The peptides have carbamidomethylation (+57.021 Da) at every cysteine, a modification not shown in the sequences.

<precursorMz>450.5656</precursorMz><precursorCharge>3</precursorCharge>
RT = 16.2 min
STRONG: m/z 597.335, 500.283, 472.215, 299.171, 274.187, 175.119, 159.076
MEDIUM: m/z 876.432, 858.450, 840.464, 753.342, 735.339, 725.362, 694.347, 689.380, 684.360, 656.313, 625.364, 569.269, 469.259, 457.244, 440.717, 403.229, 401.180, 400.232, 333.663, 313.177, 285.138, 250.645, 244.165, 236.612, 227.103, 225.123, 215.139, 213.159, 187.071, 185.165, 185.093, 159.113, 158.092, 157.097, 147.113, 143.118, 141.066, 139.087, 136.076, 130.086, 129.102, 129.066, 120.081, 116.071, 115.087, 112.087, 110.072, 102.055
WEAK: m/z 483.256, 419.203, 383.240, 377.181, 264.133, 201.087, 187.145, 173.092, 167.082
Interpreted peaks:
* 175.119 = y1
* 274.187 = y2
* 403.229 = y3
* 500.283 = y4
* 250.645 = y4^2
* 597.335 = y5
* 299.171 = y5^2
* 201.087 = b2
* 472.215 = b4
* 236.612 = b4^2
* 569.269 = b5
* 285.138 = b5^2
* 333.663 = b6^2
* 377.181 = b7^2
* 158.092 = y1-NH3
* 483.256 = y4-NH3
* 735.339 = b7-H2O
* 173.092 = a2
* 157.097 = internal PS-CO
* 167.082 = internal PS-H2O
* 185.093 = internal PS
* 227.103 = internal PE
* 401.180 = internal ERD
* 102.055 = imm(E)
* 112.087 = imm(R-NH3)
Putative peptide: AERDPPSPPEVR, probability 0.99
Mods: none; Elemental formula: C57H92N18O20; Monoisotopic mass: 1348.6735 Da; Mass error: +1.1 ppm; Bonds covered: 9 of 11; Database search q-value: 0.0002; Taxon: Salmo salar; Observed mass: 1348.675 Da; Stretches of unproven order: A1-E2, R3-D4

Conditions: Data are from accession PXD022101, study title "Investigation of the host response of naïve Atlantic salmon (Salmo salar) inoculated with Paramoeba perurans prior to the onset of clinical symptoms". The sample was taken from Salmo salar. Experimental condition: material: blood serum. The peptides result from digestion with trypsin. Spectra from Q Exactive, fragmentation method HCD.